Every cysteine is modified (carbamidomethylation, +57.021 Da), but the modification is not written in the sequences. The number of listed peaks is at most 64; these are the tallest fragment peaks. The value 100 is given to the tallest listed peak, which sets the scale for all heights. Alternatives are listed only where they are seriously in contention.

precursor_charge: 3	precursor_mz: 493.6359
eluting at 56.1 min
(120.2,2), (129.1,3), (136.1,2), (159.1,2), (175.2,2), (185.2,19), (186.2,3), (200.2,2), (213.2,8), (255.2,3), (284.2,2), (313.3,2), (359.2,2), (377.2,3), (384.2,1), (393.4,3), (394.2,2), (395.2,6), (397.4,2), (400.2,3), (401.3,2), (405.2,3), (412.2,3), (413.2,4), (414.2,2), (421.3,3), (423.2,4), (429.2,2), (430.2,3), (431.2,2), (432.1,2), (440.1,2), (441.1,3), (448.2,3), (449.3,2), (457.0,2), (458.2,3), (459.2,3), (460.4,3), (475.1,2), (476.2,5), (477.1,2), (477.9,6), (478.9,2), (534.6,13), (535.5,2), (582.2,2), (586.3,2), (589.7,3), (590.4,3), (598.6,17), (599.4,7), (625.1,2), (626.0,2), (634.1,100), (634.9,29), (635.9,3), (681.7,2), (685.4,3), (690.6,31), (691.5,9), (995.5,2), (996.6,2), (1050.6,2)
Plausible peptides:
* VLAQLLRVWGAPR (prob. 99%)
Mods: none
Theoretical neutral mass: 1477.8882 Da
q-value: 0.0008
Species: Homo sapiens
Residues the ladder does not order: G10-R13
Interpreted peaks: 634.1 y11²⁺, 690.6 y12²⁺, 185.2 a2, 598.6 y10²⁺, 534.6 y9²⁺, 213.2 b2, 477.9 y8²⁺, 395.2 b4-NH3, 400.2 y4, 255.2 y2-NH3, 685.4 y6, 412.2 b4, 421.3 y7²⁺, 586.3 y5

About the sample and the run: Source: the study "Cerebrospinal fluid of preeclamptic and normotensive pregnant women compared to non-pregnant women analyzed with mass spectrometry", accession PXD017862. The analysed material came from Homo sapiens. The study asks whether pregnancy-related proteins in cerebrospinal fluid are associated with preeclampsia. CSF collected at spinal anesthesia from preeclamptic women, normotensive pregnant women and non-pregnant women was compared by label-free proteomics. Experimental condition: material: cerebrospinal fluid. Digested with trypsin. Acquisition: HCD on Orbitrap Fusion Lumos. Low-resolution MS/MS; allow 0.5 m/z on fragment masses.